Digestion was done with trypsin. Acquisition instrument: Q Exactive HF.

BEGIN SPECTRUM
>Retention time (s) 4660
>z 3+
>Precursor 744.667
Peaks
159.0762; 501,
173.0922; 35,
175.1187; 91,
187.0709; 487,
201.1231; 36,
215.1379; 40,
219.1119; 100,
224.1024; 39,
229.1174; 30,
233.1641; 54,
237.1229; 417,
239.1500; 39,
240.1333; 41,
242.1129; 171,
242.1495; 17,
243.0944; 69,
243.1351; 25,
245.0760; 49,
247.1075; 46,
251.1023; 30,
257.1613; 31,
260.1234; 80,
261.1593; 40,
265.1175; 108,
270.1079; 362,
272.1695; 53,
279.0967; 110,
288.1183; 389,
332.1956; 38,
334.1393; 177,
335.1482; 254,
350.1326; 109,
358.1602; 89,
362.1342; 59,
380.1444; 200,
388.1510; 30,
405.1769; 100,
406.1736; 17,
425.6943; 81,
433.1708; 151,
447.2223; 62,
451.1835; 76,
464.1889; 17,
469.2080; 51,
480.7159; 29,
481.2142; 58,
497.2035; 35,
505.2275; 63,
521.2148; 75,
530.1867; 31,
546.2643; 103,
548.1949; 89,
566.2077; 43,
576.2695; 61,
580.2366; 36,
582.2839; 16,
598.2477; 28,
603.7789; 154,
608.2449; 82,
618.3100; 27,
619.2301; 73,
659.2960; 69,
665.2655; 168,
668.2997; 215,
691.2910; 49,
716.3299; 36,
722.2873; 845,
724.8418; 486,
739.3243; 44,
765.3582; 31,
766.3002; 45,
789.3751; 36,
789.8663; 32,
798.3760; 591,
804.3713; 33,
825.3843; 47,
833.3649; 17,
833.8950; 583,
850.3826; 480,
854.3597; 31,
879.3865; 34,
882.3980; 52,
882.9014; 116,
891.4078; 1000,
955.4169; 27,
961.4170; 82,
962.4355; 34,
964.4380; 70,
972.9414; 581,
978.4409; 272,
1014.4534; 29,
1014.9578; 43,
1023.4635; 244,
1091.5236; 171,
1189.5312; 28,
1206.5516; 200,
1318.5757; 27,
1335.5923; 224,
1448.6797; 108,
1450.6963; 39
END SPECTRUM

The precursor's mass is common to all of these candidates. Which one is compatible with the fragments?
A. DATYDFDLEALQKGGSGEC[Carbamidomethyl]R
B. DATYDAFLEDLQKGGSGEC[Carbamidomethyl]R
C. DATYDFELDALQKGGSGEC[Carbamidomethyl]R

B
In terms of matched b and y ions, the counts are 20 for A, 27 for B and 21 for C.

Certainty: 99%
Fragment matches: 891.41 y16++; 722.29 y7; 798.38 y14++; 833.90 y15++; 972.94 y17++; 159.08 a2; 187.07 b2; 724.84 y13++; 850.38 y8; 237.12 int(TY-CO); 288.12 b3; 270.11 b3-H2O; 978.44 y9; 335.15 y2; 1023.46 y18++; 1335.59 y12; 668.30 y12++; 380.14 int(TYD); 1206.55 y11; 334.14 int(DAF); 1091.52 y10; 665.27 y6; 603.78 y11++; 433.17 b4-H2O; 882.90 y16-NH3++; 279.10 int(YD); 350.13 int(YDA); 265.12 int(TY); 1448.68 y13; 546.26 y10++; 219.11 int(AF); 175.12 y1; 548.19 b5-H2O; 358.16 int(LED); 608.24 y5; 961.42 y9-NH3; 425.69 y8++; 260.12 a3; 451.18 b4; 521.21 y4; 619.23 b6-H2O; 659.30 y12-H2O++; 505.23 int(FLED); 447.22 int(DAFL); 362.13 int(TYD-H2O); 481.21 y9-NH3++; 233.16 int(FL-CO); 882.40 y16-H2O++; 245.08 int(ED); 825.38 y15-NH3++; 247.11 int(TY-H2O); 766.30 b7-H2O; 566.21 b5; 1014.96 y18-NH3++; 261.16 int(FL); 215.14 int(LE-CO); 332.20 int(AFL); 789.38 y14-H2O++; 716.33 y13-NH3++; 201.12 int(DL-CO); 497.20 int(YDAF); 173.09 int(AT); 879.39 b8-H2O; 789.87 y14-NH3++; 257.16 int(QK); 229.12 int(DL); 251.10 int(YD-CO); 1014.45 y18-H2O++; 480.72 y9-H2O++; 1189.53 y11-NH3; 1318.58 y12-NH3; 243.14 int(LE); 464.19 y3; 242.15 int(LQ)